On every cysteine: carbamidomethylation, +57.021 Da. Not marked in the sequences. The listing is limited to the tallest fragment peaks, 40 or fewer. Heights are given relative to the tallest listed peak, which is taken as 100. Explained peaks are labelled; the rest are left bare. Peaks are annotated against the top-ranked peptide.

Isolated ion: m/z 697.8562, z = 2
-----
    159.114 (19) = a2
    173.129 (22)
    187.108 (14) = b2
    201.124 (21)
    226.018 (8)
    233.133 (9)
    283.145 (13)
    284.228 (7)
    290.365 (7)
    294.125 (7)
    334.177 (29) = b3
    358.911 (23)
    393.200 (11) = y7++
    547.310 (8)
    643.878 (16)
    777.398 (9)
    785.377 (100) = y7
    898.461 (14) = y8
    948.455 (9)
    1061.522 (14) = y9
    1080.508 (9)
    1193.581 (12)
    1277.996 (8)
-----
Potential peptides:
- SVFYIPEEAPSR: high, 90%
Molecular formula: C64H95N15O20
Error: +7.2 ppm
Share of listed intensity explained: 51%
Bonds covered: 4 of 11
Observed mass: 1393.698 Da

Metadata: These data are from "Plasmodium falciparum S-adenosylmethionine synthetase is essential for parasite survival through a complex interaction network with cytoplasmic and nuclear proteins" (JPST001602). Experimental condition: organism: Plasmodium falciparum; strain: NF54; extract: streptavidin pull-down of biotinylated proteins; method: nanoLC-MS/MS Orbitrap Exploris 480 DDA positive mode. Peptides were generated by digestion with trypsin. Fragmentation = HCD.